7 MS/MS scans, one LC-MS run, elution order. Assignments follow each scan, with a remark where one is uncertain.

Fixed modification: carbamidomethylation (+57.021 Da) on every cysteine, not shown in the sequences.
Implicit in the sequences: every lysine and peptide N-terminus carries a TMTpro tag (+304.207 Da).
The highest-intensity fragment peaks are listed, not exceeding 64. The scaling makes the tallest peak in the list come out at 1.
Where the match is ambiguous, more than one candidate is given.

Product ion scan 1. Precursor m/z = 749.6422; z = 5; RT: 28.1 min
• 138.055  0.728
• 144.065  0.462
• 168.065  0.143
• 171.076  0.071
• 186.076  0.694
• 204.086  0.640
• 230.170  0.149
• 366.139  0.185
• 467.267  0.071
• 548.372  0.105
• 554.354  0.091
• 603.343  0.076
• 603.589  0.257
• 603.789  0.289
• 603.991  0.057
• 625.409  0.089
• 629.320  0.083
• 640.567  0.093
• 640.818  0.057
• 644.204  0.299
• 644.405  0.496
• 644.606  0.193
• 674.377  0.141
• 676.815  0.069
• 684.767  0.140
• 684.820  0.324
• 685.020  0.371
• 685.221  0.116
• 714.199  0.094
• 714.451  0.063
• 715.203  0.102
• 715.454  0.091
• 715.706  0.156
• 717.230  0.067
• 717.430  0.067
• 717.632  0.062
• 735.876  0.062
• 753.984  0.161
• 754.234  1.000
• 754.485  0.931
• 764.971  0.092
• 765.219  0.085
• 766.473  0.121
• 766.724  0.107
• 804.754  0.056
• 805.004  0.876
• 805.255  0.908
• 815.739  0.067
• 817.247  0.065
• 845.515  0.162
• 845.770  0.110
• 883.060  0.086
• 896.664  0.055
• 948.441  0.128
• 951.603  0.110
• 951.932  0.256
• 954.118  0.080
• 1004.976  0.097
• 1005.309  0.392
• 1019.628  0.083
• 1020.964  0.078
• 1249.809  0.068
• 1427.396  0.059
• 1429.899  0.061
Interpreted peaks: nothing assigned
ID: not identified

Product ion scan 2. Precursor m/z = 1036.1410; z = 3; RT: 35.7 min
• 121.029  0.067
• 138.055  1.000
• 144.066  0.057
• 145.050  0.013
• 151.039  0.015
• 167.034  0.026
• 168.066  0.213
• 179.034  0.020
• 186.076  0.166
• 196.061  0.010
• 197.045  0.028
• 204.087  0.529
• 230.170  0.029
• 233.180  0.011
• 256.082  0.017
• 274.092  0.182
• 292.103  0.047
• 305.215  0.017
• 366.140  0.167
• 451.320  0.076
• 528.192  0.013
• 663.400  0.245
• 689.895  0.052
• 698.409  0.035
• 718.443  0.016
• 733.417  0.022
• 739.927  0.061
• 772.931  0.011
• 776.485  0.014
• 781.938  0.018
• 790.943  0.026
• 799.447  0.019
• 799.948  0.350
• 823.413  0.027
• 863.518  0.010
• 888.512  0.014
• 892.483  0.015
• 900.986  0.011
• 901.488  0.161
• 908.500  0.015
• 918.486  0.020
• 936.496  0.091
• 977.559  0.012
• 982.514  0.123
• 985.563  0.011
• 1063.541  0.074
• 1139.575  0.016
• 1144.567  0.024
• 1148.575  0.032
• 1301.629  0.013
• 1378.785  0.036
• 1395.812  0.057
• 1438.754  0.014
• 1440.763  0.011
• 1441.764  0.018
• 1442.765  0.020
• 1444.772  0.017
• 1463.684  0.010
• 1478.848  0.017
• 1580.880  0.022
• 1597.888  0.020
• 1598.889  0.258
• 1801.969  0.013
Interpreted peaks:
* 451.320 = y1 +K
* 663.400 = y3 +PD
* 776.485 = y4 +I
* 863.518 = y5 +S
* 977.559 = y6 +N
* 733.417 = b4
* 138.055 = oxonium HexNAc fragment
* 144.066 = oxonium HexNAc fragment
* 168.066 = oxonium HexNAc-2H2O
* 186.076 = oxonium HexNAc-H2O
* 204.087 = oxonium HexNAc
* 274.092 = oxonium NeuAc-H2O
* 292.103 = oxonium NeuAc
* 366.140 = oxonium HexHexNAc
* 528.192 = oxonium Hex2HexNAc
* 698.409 = Y0^2
* 799.948 = Y1^2
* 901.488 = Y2^2
* 982.514 = Y3^2
* 1063.541 = Y4^2
* 1144.567 = Y5^2
* 1395.812 = Y0
* 1598.889 = Y1
* 1801.969 = Y2
* 305.215 = cleaved tag
ID: N[Glycan:HexNAc3Hex5NeuAc1]NSIPDK, probability 0.90
Theoretical neutral mass: 3105.3991 Da
Precursor mass error: +0.7 ppm
Residues whose order the peaks leave open: P5-D6

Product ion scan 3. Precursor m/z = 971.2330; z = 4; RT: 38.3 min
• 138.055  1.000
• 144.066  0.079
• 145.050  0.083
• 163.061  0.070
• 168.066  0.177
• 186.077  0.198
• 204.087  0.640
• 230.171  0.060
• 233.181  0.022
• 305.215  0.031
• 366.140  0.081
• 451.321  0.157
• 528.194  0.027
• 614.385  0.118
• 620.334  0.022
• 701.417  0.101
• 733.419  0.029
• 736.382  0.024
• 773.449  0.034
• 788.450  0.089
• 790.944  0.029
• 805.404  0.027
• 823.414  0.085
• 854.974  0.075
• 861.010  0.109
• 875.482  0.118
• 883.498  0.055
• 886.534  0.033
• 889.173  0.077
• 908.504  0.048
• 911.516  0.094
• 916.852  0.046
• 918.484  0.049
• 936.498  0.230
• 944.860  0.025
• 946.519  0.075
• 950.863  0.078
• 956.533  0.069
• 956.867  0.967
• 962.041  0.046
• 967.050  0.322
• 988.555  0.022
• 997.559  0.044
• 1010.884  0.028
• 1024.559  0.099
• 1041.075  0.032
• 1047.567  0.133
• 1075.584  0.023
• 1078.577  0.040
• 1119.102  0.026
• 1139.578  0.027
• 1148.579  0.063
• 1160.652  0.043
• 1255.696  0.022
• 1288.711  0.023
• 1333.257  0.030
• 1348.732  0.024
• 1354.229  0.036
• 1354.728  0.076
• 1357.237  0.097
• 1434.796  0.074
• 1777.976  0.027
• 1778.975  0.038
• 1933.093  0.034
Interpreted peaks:
* 451.321 = y1 +K
* 614.385 = y2 +Y
* 701.417 = y3 +S
* 788.450 = y4 +S
* 875.482 = y5 +S
* 946.519 = y6 +A
* 1047.567 = y7 +T
* 1160.652 = y8 +I
* 1288.711 = y9 +Q
* 861.010 = y10^2 +K
* 1933.093 = y12 +PD
* 967.050 = y12^2
* 620.334 = b3 +NNS
* 733.419 = b4 +I
* 138.055 = oxonium HexNAc fragment
* 144.066 = oxonium HexNAc fragment
* 168.066 = oxonium HexNAc-2H2O
* 186.077 = oxonium HexNAc-H2O
* 204.087 = oxonium HexNAc
* 366.140 = oxonium HexHexNAc
* 528.194 = oxonium Hex2HexNAc
* 889.173 = Y0^3
* 956.867 = Y1^3
* 1024.559 = Y2^3
* 1078.577 = Y3^3
* 1333.257 = Y0^2
* 1434.796 = Y1^2
* 773.449 = internal PDKQ
* 886.534 = internal PDKQI
* 305.215 = cleaved tag
ID: N[Glycan:HexNAc2Hex5]NSIPDKQITASSSYK, probability 0.90
Theoretical neutral mass: 3880.9133 Da
Precursor mass error: -2.7 ppm
Residues whose order the peaks leave open: N1-S3, P5-D6

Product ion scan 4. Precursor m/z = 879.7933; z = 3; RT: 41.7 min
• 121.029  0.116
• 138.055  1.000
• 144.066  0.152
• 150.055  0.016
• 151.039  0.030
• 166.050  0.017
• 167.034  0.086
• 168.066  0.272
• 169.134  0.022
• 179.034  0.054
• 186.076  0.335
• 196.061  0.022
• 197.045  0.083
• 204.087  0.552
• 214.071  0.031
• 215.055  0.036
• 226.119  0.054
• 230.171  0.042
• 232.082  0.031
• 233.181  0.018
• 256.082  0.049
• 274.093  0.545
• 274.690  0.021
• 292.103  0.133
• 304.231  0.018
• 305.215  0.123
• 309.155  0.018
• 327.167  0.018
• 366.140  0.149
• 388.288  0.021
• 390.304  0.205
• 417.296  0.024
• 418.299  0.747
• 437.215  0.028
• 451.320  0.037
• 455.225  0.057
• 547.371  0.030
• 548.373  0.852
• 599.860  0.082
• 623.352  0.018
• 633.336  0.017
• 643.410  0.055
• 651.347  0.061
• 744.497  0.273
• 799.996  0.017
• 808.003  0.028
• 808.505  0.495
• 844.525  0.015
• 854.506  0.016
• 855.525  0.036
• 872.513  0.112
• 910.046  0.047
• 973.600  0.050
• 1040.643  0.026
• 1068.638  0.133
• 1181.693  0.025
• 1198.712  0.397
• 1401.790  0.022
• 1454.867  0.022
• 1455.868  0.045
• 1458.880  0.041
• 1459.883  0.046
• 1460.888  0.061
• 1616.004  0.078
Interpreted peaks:
* 451.320 = y1 +K
* 548.373 = y2 +P
* 274.690 = y2^2
* 744.497 = y4 +PV
* 973.600 = y6 +TQ
* 1198.712 = y8 +PQ
* 599.860 = y8^2
* 418.299 = b1 +I
* 643.410 = b3 +PQ
* 872.513 = b5 +TQ
* 1068.638 = b7 +PV
* 855.525 = y5-NH3
* 1181.693 = y8-NH3
* 854.506 = b5-H2O
* 390.304 = a1
* 844.525 = a5
* 1040.643 = a7
* 138.055 = oxonium HexNAc fragment
* 144.066 = oxonium HexNAc fragment
* 168.066 = oxonium HexNAc-2H2O
* 186.076 = oxonium HexNAc-H2O
* 204.087 = oxonium HexNAc
* 274.093 = oxonium NeuAc-H2O
* 292.103 = oxonium NeuAc
* 366.140 = oxonium HexHexNAc
* 808.505 = Y0^2
* 910.046 = Y1^2
* 1616.004 = Y0
* 226.119 = internal PQ
* 309.155 = internal PQT-H2O
* 327.167 = internal PQT
* 455.225 = internal PQTQ
* 651.347 = internal PQTQPV
* 305.215 = cleaved tag
ID: IPQT[Glycan:O-HexNAc2Hex2NeuAc1]QPVPK, probability 0.90
Theoretical neutral mass: 2636.3552 Da
Precursor mass error: +1.1 ppm
Residues whose order the peaks leave open: P2-Q3, T4-Q5, P6-V7

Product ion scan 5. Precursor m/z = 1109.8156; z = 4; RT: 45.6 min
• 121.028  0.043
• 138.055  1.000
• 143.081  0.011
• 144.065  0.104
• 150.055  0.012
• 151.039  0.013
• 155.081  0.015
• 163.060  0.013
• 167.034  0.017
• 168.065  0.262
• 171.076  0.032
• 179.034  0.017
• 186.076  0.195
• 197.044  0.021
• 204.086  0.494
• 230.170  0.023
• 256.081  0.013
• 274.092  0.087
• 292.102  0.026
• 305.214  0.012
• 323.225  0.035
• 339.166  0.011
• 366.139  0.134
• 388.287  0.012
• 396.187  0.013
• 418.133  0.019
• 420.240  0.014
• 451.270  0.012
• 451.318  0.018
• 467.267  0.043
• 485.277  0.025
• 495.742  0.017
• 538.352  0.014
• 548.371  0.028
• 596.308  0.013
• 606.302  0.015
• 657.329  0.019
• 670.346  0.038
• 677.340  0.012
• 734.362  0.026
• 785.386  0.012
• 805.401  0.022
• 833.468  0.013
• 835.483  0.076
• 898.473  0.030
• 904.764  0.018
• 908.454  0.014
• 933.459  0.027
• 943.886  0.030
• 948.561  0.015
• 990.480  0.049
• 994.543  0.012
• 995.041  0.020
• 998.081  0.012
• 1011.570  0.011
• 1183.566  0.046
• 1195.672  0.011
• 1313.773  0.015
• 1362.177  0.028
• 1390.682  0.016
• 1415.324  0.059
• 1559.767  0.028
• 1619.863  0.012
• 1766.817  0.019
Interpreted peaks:
* 451.318 = y1 +K
* 538.352 = y2 +S
* 835.483 = y5 +PAE
* 948.561 = y6 +L
* 138.055 = oxonium HexNAc fragment
* 144.065 = oxonium HexNAc fragment
* 168.065 = oxonium HexNAc-2H2O
* 186.076 = oxonium HexNAc-H2O
* 204.086 = oxonium HexNAc
* 366.139 = oxonium HexHexNAc
* 943.886 = Y1^3
* 1011.570 = Y2^3
* 1313.773 = Y0^2
* 1415.324 = Y1^2
* 305.214 = cleaved tag
ID: TQLAKNETLALPAESK, glycosylated (about 1810 Da of glycan, composition uncertain), probability 0.90

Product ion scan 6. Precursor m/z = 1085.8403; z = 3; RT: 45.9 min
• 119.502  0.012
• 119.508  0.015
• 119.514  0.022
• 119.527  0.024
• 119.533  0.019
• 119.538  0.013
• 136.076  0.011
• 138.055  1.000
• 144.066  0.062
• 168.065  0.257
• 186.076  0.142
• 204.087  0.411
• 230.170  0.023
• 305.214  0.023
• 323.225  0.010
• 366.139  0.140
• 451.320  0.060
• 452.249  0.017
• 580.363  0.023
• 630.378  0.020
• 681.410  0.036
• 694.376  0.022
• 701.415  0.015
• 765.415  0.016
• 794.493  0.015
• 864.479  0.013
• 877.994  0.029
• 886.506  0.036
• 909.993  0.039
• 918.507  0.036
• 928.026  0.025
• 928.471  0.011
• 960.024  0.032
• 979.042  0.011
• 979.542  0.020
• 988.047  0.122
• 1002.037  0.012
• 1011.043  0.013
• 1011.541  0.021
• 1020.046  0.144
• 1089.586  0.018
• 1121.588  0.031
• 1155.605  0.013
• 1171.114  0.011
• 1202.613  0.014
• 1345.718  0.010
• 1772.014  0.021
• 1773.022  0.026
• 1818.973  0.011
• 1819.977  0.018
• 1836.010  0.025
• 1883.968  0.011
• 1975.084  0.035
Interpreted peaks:
* 451.320 = y1 +K
* 580.363 = y2 +E
* 681.410 = y3 +T
* 794.493 = y4 +L
* 452.249 = b1 +M[Oxidation]
* 694.376 = b3 +LE
* 765.415 = b4 +A
* 928.471 = b5 +Y
* 1155.605 = b7 +NL
* 630.378 = b3-CH4SO
* 701.415 = b4-CH4SO
* 864.479 = b5-CH4SO
* 138.055 = oxonium HexNAc fragment
* 144.066 = oxonium HexNAc fragment
* 168.065 = oxonium HexNAc-2H2O
* 186.076 = oxonium HexNAc-H2O
* 204.087 = oxonium HexNAc
* 366.139 = oxonium HexHexNAc
* 918.507 = Y0^2
* 1020.046 = Y1^2
* 1121.588 = Y2^2
* 1202.613 = Y3^2
* 1836.010 = Y0
* 136.076 = Y immonium
* 305.214 = cleaved tag
ID: M[Oxidation]LEAYN[Glycan:HexNAc3Hex5]LTEK, probability 0.90
Theoretical neutral mass: 3254.5018 Da
Precursor mass error: -0.8 ppm
Residues whose order the peaks leave open: L2-E3

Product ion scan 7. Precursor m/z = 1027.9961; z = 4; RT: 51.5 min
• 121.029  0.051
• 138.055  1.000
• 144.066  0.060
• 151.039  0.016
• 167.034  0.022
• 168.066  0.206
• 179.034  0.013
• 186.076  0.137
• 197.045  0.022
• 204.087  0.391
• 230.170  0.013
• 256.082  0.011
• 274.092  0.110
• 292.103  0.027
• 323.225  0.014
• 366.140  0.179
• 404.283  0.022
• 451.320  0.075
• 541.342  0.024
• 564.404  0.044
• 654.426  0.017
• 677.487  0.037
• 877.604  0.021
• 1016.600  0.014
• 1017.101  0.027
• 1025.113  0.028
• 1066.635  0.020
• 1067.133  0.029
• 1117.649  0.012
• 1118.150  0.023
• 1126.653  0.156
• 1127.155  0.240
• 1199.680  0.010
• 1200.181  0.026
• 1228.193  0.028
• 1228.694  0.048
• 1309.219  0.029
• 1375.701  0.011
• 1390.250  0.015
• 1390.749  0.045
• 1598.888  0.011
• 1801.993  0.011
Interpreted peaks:
* 451.320 = y1 +K
* 564.404 = y2 +L
* 677.487 = y3 +L
* 877.604 = y5 +SI
* 404.283 = b1 +V
* 541.342 = b2 +H
* 654.426 = b3 +I
* 138.055 = oxonium HexNAc fragment
* 144.066 = oxonium HexNAc fragment
* 168.066 = oxonium HexNAc-2H2O
* 186.076 = oxonium HexNAc-H2O
* 204.087 = oxonium HexNAc
* 274.092 = oxonium NeuAc-H2O
* 292.103 = oxonium NeuAc
* 366.140 = oxonium HexHexNAc
* 1025.113 = Y0^2
* 1126.653 = Y1^2
* 1199.680 = Y1+Fuc^2
* 1228.193 = Y2^2
* 1309.219 = Y3^2
* 1390.250 = Y4^2
* 1127.155 = Y1^2 M+1
* 1200.181 = Y1+Fuc^2 M+1
* 1228.694 = Y2^2 M+1
* 1390.749 = Y4^2 M+1
ID: VHIN[Glycan:HexNAc4Hex5Fuc1NeuAc1]TTSDSILLK, probability 0.90
Theoretical neutral mass: 4107.9476 Da
Precursor mass error: +1.9 ppm
Residues whose order the peaks leave open: N4-D8, S9-I10

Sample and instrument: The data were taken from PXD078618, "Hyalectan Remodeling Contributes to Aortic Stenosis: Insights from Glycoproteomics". Biological source: Homo sapiens. Glycoproteomic profiling of human aortic valve leaflets to study extracellular matrix and proteoglycan (hyalectan) remodeling in calcific aortic valve disease. Control valves from transplant donors were compared with noncalcified and calcified regions of diseased valves, multiplexed by TMTpro labelling with a pooled reference channel. Experimental condition: material: aortic valve leaflet; extract: guanidine HCl extract, glycopeptide enriched (HILIC-Z); multiplexed groups: control valve, noncalcified and calcified regions of diseased valve, pooled reference. Proteolysis was carried out with trypsin. MS/MS on Orbitrap Ascend, fragmentation by HCD.